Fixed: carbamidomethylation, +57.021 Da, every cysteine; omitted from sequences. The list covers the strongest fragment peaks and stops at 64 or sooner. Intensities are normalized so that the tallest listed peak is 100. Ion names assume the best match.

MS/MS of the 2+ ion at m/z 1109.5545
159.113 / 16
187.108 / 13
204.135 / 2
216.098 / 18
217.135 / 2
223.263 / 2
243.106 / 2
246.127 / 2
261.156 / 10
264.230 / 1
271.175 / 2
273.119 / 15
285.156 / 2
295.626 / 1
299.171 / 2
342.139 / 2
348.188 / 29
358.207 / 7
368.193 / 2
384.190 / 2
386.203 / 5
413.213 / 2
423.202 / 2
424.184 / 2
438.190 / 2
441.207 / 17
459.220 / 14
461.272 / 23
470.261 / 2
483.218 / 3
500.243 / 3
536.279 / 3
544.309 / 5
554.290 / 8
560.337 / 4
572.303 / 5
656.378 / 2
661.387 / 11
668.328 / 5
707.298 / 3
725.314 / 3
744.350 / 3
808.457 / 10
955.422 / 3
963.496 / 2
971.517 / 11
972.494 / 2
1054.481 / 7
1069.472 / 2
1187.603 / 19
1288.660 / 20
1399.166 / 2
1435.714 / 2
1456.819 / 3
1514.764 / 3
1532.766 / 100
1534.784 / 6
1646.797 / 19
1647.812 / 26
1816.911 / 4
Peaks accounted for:
159.113 a2
187.108 b2
204.135 y2
216.098 int SQ
261.156 y3
273.119 int SQG
285.156 int GIN
299.171 int QGI
348.188 y4
384.190 b4-H2O
386.203 int SQGI
413.213 int QGIN
441.207 b5-H2O
459.220 b5
461.272 y5
544.309 a6
554.290 b6-H2O
560.337 y6
572.303 b6
661.387 y7
725.314 int PFTSEY
808.457 y8
971.517 y9
1187.603 y11
1435.714 y13
1514.764 y14-H2O
1532.766 y14
1646.797 y15
1647.812 y15 iso1
1816.911 y17
Matches:
1. SVSQGINPFTSEYFTVISGGK - 0.99
Modified residues: none | Elemental formula: C100H152N24O33 | Precursor error: -0.4 ppm | Intensity explained: 80% | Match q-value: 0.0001 | From protein: Transcription termination factor FttA (fttA, A0A060HNU8) | Measured neutral mass: 2217.094 Da

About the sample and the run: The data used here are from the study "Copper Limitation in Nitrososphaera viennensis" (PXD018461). This sample is of Nitrososphaera viennensis EN76 origin. Experimental condition: strain: EN76; material: cells; treatment: copper limitation (TETA chelator); time: 13 days; extract: TRIzol protein extract. Digested with trypsin. Spectrometer: Q Exactive Plus. Fragments with a clear isotope pattern were recalculated as singly charged ions.